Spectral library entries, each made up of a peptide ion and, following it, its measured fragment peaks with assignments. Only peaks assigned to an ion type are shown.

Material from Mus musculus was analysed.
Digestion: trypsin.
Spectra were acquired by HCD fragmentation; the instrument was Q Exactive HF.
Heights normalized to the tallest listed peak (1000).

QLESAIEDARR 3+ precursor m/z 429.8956
[158.093:127] [y1-NH3]
[175.119:1000] [y1]
[201.633:603] [y3++]
[214.155:122] [a2]
[224.140:204] [b2-H2O]
[225.124:133] [b2-NH3]
[259.146:143] [y4++]
[380.210:137] [y6++]
[385.231:125] [y3-NH3]
[402.258:115] [y3]
[415.729:140] [y7++]
[459.244:321] [y8++]
[500.259:126] [y4-NH3]
[514.761:154] [y9-H2O++]
[523.766:217] [y9++]
[629.299:260] [y5-NH3]
Assignment confidence: high

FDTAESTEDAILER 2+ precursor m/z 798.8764
[120.081:1000] [immonium F]
[145.097:315] [int(TA-CO)]
[155.082:59] [int(TA-H2O)]
[173.092:312] [int(TA)]
[175.119:553] [y1]
[199.072:130] [int(DT-H2O)]
[201.087:122] [int(AE)]
[217.082:142] [int(DT)]
[235.108:320] [a2]
[263.103:716] [b2]
[287.135:71] [y2-NH3]
[302.135:89] [int(TAE)]
[304.162:140] [y2]
[346.140:446] [b3-H2O]
[364.151:321] [b3]
[400.220:80] [y3-NH3]
[417.179:127] [b4-H2O]
[417.246:346] [y3]
[435.189:68] [b4]
[530.332:149] [y4]
[601.368:652] [y5]
[716.396:262] [y6]
[845.439:187] [y7]
[946.486:274] [y8]
[947.489:323] [y8 isotope]
[1015.506:63] [y9-H2O]
[1033.518:587] [y9]
[1144.547:91] [y10-H2O]
[1162.561:331] [y10]
[1233.597:140] [y11]
Assignment confidence: high